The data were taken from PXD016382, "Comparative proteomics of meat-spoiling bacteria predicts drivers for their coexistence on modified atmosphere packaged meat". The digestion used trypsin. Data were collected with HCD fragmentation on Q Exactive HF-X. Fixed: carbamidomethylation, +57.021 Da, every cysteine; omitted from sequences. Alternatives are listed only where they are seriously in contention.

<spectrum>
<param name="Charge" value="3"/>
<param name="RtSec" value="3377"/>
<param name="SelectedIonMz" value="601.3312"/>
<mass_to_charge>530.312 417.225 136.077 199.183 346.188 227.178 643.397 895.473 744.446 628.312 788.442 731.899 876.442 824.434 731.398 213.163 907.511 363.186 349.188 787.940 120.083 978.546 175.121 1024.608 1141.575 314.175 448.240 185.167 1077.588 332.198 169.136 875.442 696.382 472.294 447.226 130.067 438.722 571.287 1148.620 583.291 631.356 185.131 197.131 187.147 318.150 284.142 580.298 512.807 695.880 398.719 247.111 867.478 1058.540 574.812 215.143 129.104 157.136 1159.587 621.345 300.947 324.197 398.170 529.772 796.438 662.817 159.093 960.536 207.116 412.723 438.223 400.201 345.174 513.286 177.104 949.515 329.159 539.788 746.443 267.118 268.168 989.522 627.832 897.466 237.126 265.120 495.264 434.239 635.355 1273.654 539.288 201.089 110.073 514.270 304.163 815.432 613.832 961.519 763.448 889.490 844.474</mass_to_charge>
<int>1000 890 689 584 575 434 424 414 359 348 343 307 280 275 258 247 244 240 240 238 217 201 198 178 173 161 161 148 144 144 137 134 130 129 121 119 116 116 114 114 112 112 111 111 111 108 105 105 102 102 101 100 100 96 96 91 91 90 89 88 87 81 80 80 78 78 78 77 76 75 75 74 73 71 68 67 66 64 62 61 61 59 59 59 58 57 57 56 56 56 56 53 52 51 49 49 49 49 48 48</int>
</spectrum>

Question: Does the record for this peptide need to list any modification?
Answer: Modifications to report: none.

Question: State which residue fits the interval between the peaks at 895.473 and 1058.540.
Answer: The interval measures 163.067 and matches tyrosine (Y), residue mass 163.063.

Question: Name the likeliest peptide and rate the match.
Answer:
  GMRPWPVAYTLLAGNR (99%)

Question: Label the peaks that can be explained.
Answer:
136.08 Y immonium
157.14 internal LA-CO
159.09 W immonium
169.14 internal PV-CO
175.12 y1
185.13 internal LA
187.15 internal TL-CO
197.13 internal PV
215.14 internal TL
237.13 internal YT-CO
247.11 internal YT-H2O
265.12 internal YT
268.17 internal PVA
284.14 internal PW
329.16 y3-NH3
345.17 b3
346.19 y3
363.19 b6++
400.20 y4-NH3
412.72 b7++
417.23 y4
448.24 b8++
513.29 y5-NH3
529.77 b9++
530.31 y5
571.29 b10-H2O++
580.30 b10++
627.83 b11-H2O++
628.31 b5
643.40 y6
744.45 y7
796.44 a7
824.43 b7
867.48 a8
895.47 b8
907.51 y8
960.54 y9-H2O
961.52 y9-NH3
978.55 y9
1058.54 b9
1141.58 b10-H2O
1159.59 b10
Apparently also in the isolation window: ILIAEIAGAGEKYPLSR (3+, m/z 601.02): b2 227.18, y4 472.29, y5 635.36, y10 1077.59, y11 1148.62